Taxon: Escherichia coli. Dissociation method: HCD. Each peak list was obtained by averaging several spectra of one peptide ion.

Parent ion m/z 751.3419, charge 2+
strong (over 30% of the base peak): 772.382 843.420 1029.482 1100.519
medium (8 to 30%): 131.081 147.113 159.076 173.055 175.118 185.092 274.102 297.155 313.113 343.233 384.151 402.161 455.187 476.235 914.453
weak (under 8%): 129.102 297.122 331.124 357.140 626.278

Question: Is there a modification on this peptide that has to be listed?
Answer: No reportable modification.

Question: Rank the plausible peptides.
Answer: SADGAADAAPAQAEEK (confidence 0.99)

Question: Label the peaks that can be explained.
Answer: 772.382: y7, 1100.519: y11, 843.420: y8, 1029.482: y10, 159.076: b2, 384.151: b5-H2O, 914.453: y9, 131.081: a2, 297.155: int. PAQ, 313.113: b4-H2O, 476.235: y4, 402.161: b5, 147.113: y1, 274.102: b3, 455.187: b6-H2O, 173.055: int. DG, 626.278: int. PAQAEE, 331.124: b4, 129.102: y1-H2O

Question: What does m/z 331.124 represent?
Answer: m/z 331.124 is assigned as b4, that is, the first 4 residues (SADG), charge 1+.

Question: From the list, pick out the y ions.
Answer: y1, y4, y7, y8, y9, y10 and y11.

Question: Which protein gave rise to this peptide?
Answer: Dihydrolipoyllysine-residue acetyltransferase component of pyruvate dehydrogenase complex (aceF, P06959), residues 76 to 91.

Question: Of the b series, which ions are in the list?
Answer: b2, b3, b4 and b5.